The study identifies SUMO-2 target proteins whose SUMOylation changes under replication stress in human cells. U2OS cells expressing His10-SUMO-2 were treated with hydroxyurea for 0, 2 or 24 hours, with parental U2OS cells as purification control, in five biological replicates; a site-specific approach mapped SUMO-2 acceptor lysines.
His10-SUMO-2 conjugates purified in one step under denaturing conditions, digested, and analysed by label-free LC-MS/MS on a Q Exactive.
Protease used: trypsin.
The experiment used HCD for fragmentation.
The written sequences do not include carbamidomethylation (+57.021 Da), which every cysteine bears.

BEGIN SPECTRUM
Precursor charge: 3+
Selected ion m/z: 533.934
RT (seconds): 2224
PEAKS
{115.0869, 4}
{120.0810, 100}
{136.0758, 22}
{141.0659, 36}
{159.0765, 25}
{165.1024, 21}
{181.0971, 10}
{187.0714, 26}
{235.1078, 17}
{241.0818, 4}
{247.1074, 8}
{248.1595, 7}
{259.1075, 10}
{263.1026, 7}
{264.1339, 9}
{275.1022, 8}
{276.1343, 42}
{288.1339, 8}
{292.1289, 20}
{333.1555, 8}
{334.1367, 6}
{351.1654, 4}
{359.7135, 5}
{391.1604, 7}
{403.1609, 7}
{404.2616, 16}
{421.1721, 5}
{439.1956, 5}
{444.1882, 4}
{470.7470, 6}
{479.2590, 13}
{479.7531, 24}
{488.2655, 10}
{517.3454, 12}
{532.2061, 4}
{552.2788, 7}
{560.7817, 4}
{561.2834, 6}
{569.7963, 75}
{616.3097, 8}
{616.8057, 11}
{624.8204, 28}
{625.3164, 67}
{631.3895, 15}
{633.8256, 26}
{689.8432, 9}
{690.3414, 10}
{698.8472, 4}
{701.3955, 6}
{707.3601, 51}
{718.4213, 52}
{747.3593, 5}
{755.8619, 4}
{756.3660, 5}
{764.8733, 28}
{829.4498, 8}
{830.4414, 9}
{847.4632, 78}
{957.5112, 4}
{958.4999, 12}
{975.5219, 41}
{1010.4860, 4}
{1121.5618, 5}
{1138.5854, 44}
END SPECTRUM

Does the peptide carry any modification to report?
Modifications to report: none.

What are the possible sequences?
ADFQYQESNLRTK
Posterior probability: 90%
Close rivals: n/a

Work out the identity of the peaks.
120.0810 -> imm F; 136.0758 -> imm Y; 159.0765 -> a2; 187.0714 -> b2; 235.1078 -> internal DF-CO; 248.1595 -> y2; 263.1026 -> internal DF; 264.1339 -> internal QY-CO; 276.1343 -> internal FQ; 292.1289 -> internal QY; 334.1367 -> b3; 359.7135 -> y6^2; 391.1604 -> internal DFQ; 403.1609 -> internal YQE-H2O; 404.2616 -> y3; 421.1721 -> internal YQE; 439.1956 -> internal FQY; 444.1882 -> b4-H2O; 479.2590 -> y8-H2O^2; 479.7531 -> y8-NH3^2; 488.2655 -> y8^2; 517.3454 -> y4; 561.2834 -> y9-NH3^2; 569.7963 -> y9^2; 624.8204 -> y10-H2O^2; 625.3164 -> y10-NH3^2; 631.3895 -> y5; 633.8256 -> y10^2; 698.8472 -> y11-NH3^2; 701.3955 -> y6-NH3; 707.3601 -> y11^2; 718.4213 -> y6; 755.8619 -> y12-H2O^2; 756.3660 -> y12-NH3^2; 764.8733 -> y12^2; 829.4498 -> y7-H2O; 830.4414 -> y7-NH3; 847.4632 -> y7; 957.5112 -> y8-H2O; 958.4999 -> y8-NH3; 975.5219 -> y8; 1121.5618 -> y9-NH3; 1138.5854 -> y9